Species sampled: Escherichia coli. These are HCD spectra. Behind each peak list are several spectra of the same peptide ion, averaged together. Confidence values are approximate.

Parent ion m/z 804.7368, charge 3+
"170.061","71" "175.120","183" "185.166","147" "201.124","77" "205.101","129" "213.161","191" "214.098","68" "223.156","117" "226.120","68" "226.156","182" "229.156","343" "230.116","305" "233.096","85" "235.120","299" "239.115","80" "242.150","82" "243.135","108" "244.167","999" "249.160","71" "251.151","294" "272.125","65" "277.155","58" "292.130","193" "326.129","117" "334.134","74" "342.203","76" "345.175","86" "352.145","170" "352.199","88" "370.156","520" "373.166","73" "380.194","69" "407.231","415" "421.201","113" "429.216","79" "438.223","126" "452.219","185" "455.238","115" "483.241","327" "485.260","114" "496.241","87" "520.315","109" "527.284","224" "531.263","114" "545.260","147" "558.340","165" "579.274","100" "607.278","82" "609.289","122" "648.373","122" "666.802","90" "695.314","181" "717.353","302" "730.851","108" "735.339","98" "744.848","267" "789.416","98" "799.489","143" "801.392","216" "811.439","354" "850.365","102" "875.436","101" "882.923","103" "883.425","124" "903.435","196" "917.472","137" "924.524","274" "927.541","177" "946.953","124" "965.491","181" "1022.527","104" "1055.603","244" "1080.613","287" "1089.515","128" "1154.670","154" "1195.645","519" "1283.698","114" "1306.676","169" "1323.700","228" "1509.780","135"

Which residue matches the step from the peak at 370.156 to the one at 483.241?
The spacing of 113.085 matches leucine or isoleucine (L/I), whose residue mass is 113.084.

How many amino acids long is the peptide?
It has 19 residues.

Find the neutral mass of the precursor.
2411.189 Da; that is (m/z − 1.00728) times 3.

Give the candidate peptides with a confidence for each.
MTHLPHWWQN[Deamidated]GVIYQIYPK (confidence 99%)

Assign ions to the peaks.
244.17,y2
370.16,b3
1195.65,y10
407.23,y3
811.44,y6
483.24,b4
717.35,b6
235.12,internal-PH
251.15,internal-HL
1080.61,y9
924.52,y7
744.85,b12^2
1323.70,y11
801.39,b13^2
903.44,b7
292.13,internal-YQ
213.16,internal-VI
452.22,b7^2
226.16,y2-H2O
965.49,y15^2
695.31,b11^2
352.15,b3-H2O
1306.68,y11-NH3
185.17,internal-VI-CO
545.26,b8^2
1509.78,y12
205.10,a2
1089.52,b8
946.95,b15^2
883.43,b14^2+i
648.37,y5
609.29,b9^2
223.16,internal-HL-CO
455.24,a4
485.26,internal-HLPH
421.20,internal-PHW
520.32,y4
882.92,b14^2
850.37,internal-PHWWQN[Deamidated]
875.44,a7
735.34,internal-PHWWQ
666.80,b10^2
352.20,internal-THL
345.18,internal-WW-CO
233.10,b2
242.15,internal-QI
607.28,internal-PHWW
239.12,internal-TH
373.17,internal-WW
249.16,internal-IY-CO
272.13,internal-N[Deamidated]GV
277.16,internal-IY